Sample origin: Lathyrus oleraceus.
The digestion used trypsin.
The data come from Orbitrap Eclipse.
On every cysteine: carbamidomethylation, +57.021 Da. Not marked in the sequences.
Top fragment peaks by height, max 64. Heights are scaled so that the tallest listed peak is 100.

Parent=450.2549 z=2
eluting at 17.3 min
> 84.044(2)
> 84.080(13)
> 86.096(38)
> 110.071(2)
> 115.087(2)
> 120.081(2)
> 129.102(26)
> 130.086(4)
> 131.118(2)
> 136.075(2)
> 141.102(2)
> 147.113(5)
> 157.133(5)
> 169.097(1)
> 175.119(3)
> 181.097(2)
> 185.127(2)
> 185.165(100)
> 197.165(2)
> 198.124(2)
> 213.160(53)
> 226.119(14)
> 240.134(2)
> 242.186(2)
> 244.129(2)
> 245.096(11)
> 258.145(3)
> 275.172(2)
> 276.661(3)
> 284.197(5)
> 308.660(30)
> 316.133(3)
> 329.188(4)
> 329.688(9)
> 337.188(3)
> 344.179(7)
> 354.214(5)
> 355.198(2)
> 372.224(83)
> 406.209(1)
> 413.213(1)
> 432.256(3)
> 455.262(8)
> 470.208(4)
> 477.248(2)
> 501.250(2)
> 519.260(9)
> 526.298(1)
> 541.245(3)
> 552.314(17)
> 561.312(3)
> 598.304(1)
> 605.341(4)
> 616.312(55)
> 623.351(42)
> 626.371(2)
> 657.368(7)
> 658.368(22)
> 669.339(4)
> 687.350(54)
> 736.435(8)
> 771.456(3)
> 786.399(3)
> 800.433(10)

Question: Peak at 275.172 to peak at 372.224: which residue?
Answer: A gap of 97.052 fits proline (P), residue mass 97.053.

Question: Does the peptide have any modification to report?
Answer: Yes. What should be reported: oxidation on M5.

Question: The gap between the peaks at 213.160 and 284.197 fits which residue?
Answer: The gap is 71.037, which matches alanine (A), residue mass 71.037.

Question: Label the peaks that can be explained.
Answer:
147.113: y1 +K
275.172: y2 +Q
372.224: y3 +P
519.260: y4 +M[+15.9949]
616.312: y5 +P
308.660: y5++
687.350: y6 +A
344.179: y6++
800.433: y7 +L
213.160: b2 +VL
284.197: b3 +A
129.102: y1-H2O
130.086: y1-NH3
258.145: y2-NH3
354.214: y3-H2O
355.198: y3-NH3
455.262: y4-CH4SO
501.250: y4-H2O
552.314: y5-CH4SO
276.661: y5-CH4SO++
623.351: y6-CH4SO
736.435: y7-CH4SO
185.165: a2
141.102: int(AP-CO)
157.133: int(LA-CO)
169.097: int(AP)
185.127: int(LA)
198.124: int(PQ-CO)
226.119: int(PQ)
245.096: int(PM[+15.9949])
316.133: int(APM[+15.9949])
470.208: int(PM[+15.9949]PQ)
84.044: immonium Q-NH3
84.080: immonium K-NH3
86.096: immonium L/I

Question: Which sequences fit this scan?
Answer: VLAPM[+15.9949]PQK
Chance of being right: 0.99
Competing matches: n/a

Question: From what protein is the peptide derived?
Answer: Plastid transcriptionally active 6 (KIW84_052575, A0A9D5AFF5, Pisum sativum), residues 170 to 177.